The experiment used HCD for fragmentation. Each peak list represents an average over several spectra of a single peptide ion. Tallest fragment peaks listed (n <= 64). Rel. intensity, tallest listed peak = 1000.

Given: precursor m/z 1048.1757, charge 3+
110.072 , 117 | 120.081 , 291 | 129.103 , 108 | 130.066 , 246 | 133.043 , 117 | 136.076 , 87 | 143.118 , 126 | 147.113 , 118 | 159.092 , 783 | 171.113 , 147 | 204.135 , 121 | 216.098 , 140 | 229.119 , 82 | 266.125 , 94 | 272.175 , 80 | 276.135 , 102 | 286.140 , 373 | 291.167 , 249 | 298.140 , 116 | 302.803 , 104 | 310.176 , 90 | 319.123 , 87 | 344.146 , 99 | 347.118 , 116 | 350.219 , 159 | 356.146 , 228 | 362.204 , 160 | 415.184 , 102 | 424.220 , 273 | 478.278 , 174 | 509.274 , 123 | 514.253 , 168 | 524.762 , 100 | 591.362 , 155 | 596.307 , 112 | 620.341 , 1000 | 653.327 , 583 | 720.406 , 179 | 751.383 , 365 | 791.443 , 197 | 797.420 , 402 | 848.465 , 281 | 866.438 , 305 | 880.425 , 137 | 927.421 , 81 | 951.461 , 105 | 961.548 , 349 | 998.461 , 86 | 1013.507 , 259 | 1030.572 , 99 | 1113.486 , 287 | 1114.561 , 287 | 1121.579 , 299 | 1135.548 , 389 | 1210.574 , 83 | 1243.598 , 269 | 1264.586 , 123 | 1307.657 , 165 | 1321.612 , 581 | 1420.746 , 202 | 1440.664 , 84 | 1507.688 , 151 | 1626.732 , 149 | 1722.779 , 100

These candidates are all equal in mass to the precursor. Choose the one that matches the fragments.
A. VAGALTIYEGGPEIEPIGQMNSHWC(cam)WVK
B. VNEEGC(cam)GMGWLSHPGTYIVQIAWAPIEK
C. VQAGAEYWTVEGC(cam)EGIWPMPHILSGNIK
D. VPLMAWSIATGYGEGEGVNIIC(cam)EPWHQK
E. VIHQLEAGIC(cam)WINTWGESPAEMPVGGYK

E
A count of matched b and y ions gives 2 for A, 2 for B, 1 for C, 2 for D and 23 for E.

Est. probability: 99%
Peak assignments: 620.341 -> y(6), 159.092 -> imm. W, 1321.612 -> y(13), 1135.548 -> y(11), 751.383 -> y(7), 961.548 -> b(9), 1121.579 -> b(10), 848.465 -> b(8), 424.220 -> y(4), 1420.746 -> b(12), 791.443 -> b(7), 720.406 -> b(6), 478.278 -> b(4), 1307.657 -> b(11), 350.219 -> b(3), 591.362 -> b(5), 1507.688 -> y(14), 171.113 -> GI internal, 216.098 -> NT internal, 880.425 -> y(8), 143.118 -> GI-CO internal, 1264.586 -> y(12), 147.113 -> y(1), 110.072 -> imm. H, 133.043 -> imm. C(cam), 347.118 -> C(cam)W internal, 298.140 -> PAE internal, 129.103 -> y(1)-H2O, 951.461 -> y(9), 524.762 -> y(10) 2+, 1722.779 -> y(16), 266.125 -> HQ internal, 310.176 -> y(2), 319.123 -> C(cam)W-CO internal, 136.076 -> imm. Y